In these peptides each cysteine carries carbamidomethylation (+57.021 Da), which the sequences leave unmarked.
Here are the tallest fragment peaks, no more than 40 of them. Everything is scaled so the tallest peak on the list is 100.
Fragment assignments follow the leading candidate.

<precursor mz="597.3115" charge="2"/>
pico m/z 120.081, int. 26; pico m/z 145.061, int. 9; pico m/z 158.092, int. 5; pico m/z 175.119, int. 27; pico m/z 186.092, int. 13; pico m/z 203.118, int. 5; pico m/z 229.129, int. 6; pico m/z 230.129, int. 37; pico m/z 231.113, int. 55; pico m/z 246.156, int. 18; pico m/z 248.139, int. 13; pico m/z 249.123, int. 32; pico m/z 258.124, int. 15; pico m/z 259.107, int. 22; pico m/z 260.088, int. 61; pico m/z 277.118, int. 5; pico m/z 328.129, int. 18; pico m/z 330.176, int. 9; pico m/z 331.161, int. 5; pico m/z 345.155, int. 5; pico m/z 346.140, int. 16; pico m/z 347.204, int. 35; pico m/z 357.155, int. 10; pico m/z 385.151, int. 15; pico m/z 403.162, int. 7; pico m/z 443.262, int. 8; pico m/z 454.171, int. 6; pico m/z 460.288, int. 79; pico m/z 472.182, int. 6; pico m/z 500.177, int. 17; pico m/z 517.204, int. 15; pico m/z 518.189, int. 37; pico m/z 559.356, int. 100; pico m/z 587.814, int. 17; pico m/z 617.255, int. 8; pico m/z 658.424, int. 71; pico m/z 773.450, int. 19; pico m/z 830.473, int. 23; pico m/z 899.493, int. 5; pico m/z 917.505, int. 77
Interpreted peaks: Imm-F = 120.081; internal SG = 145.061; y1-NH3 = 158.092; y1 = 175.119; y2-NH3 = 229.129; y2 = 246.156; a2 = 249.123; b2-H2O = 259.107; internal SGD = 260.088; b2 = 277.118; y3-NH3 = 330.176; b3-H2O = 346.140; y3 = 347.204; b4-H2O = 403.162; y4-NH3 = 443.262; y4 = 460.288; b5-H2O = 518.189; y5 = 559.356; b6-H2O = 617.255; y6 = 658.424; y7 = 773.450; y8 = 830.473; y9-H2O = 899.493; y9 = 917.505
Rank 1: Q(+0.98)FSGDVVLTAR
Estimated probability: 0.95
Modifications: deamidation on Q1 | Calculated mass: 1192.6088 Da | Mass error: -0.3 ppm | Backbone bonds with an ion: 9 of 10 | From protein: Carbonyl reductase [NADPH] 3 (CBR3, O75828) | Precursor neutral mass: 1192.608 Da | Residues the ladder does not order: Q1-F2

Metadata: Sample source (organism): Homo sapiens. Proteins were digested with trypsin. For these spectra the fragmentation method was HCD.